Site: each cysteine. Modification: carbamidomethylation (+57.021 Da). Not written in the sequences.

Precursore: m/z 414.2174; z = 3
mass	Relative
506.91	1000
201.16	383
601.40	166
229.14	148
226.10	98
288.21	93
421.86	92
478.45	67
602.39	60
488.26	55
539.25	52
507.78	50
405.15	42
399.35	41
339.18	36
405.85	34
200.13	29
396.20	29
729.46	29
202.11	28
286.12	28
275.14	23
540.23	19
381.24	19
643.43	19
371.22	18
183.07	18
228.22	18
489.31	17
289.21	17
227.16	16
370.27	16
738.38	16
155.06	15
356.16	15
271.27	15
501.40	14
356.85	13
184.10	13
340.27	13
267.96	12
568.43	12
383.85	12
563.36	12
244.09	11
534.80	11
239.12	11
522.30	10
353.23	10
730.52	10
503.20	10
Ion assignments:
- 275.14: y3
- 421.86: y8 2+
- 478.45: y9 2+
- 506.91: y10 2+
- 229.14: b2
- 286.12: b3
- 399.35: b4
- 601.40: b6
- 201.16: a2
- 602.39: b6 isotope
Match: N(+0.98)IGIMAHIDAGK
Estimated confidence: near certain
Modifications: deamidation on N1 | Molecular formula: C53H89N15O17S | Precursor mass error: +1.8 ppm | Explained intensity: 67%

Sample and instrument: The biological material was derived from Cutibacterium granulosum DSM 20700. The sample was digested using trypsin. Peptides were fragmented with CID and the spectra were recorded on Orbitrap Fusion Lumos. Fragment tolerance: 0.5 m/z.